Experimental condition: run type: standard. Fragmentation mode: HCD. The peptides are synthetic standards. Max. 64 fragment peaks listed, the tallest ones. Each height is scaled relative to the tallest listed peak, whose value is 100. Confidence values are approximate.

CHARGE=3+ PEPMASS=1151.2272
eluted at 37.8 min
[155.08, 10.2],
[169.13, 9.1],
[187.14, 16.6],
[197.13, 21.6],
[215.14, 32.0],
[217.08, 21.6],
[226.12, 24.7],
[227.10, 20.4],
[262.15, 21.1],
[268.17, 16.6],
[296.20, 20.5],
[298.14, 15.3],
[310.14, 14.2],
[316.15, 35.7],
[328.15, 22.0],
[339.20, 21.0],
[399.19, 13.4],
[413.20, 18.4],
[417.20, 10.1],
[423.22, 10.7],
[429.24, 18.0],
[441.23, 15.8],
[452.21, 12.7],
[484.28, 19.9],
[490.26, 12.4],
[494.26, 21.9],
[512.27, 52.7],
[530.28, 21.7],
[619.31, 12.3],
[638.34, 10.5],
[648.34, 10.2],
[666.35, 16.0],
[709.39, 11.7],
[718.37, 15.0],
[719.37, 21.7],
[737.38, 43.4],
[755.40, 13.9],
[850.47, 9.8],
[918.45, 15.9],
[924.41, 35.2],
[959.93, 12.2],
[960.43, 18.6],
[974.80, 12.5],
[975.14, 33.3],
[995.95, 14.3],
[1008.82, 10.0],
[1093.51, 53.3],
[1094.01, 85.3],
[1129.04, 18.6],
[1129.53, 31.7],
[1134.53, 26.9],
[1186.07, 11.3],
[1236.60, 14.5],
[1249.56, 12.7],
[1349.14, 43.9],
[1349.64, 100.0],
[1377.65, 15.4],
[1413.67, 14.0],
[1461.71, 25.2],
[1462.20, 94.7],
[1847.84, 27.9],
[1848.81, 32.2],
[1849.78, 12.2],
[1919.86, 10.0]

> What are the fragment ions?
| m/z | ion |
|---|---|
| 262.15 | y2 +SR |
| 490.26 | y4 +VE |
| 619.31 | y5 +E |
| 718.37 | y6 +V |
| 918.45 | y8 +AE |
| 1134.53 | y10 +SE |
| 1249.56 | y11 +D |
| 1377.65 | y12 +K |
| 1847.84 | y16 |
| 924.41 | y16^2+ |
| 959.93 | y17^2+ +A |
| 1093.51 | y20^2+ +PVA |
| 1129.04 | y21^2+ +A |
| 1349.14 | y25^2+ |
| 1461.71 | y28^2+ +PGA |
| 215.14 | b2 +LT |
| 429.24 | b4 +VD |
| 530.28 | b5 +T |
| 755.40 | b8 +PGA |
| 197.13 | b2-H2O |
| 296.20 | b3-H2O |
| 512.27 | b5-H2O |
| 666.35 | b7-H2O |
| 737.38 | b8-H2O |
| 187.14 | a2 |
| 155.08 | internal PG |
| 217.08 | internal DT |
| 226.12 | internal PGA |
| 227.10 | internal PE |
| 268.17 | internal APV |
| 298.14 | internal APE |
| 310.14 | internal PET-H2O |
| 316.15 | internal TVD |
| 328.15 | internal PET |
| 339.20 | internal APVA |
| 399.19 | internal APET |
| 417.20 | internal TVDT |
| 441.23 | internal PETL |
| 452.21 | internal PGAPE |
| 960.43 | y17^2+ isotope |
| 1094.01 | y20^2+ isotope |
| 1129.53 | y21^2+ isotope |
| 1349.64 | y25^2+ isotope |

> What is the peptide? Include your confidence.
  LTVDTPGAPETLAPVAAPEEDKDSEAEVEVESR: 0.99

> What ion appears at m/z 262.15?
The peak at m/z 262.15 is assigned to y2, which represents the last 2 residues (SR), charge 1+.

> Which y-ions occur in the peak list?
y2, y4, y5, y6, y8, y10, y11, y12, y16, y17, y20, y21, y25 and y28.